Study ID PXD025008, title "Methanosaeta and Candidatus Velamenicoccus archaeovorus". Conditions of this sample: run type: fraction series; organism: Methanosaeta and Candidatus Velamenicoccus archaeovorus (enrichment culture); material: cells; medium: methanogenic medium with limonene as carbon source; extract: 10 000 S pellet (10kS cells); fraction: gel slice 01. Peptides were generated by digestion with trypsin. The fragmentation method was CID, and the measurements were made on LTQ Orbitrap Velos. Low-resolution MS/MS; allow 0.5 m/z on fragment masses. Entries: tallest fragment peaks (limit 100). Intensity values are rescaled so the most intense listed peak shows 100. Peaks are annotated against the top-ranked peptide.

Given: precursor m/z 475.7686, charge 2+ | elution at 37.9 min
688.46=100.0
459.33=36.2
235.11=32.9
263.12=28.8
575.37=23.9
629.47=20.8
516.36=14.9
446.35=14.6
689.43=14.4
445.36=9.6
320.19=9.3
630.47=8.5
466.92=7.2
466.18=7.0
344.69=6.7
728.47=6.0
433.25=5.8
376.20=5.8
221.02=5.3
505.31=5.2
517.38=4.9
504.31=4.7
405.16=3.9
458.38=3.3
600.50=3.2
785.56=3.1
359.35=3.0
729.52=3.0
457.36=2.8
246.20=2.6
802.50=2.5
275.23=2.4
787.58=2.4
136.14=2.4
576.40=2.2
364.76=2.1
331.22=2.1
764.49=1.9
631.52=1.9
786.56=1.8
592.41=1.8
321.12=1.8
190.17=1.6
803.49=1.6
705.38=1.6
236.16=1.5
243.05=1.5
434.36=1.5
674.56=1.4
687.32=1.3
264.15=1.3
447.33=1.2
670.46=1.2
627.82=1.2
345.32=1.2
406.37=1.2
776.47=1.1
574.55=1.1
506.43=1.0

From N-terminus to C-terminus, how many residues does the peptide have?
8 residues in total.

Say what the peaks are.
246.20 y2, 359.35 y3, 446.35 y4, 575.37 y5, 688.46 y6, 787.58 y7, 263.12 b2, 376.20 b3, 505.31 b4, 235.11 a2, 466.92 precursor-18^2, 447.33 y4 13C, 506.43 b4 13C, 576.40 y5 13C, 689.43 y6 13C

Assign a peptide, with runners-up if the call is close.
1. YVIESLAR | 99%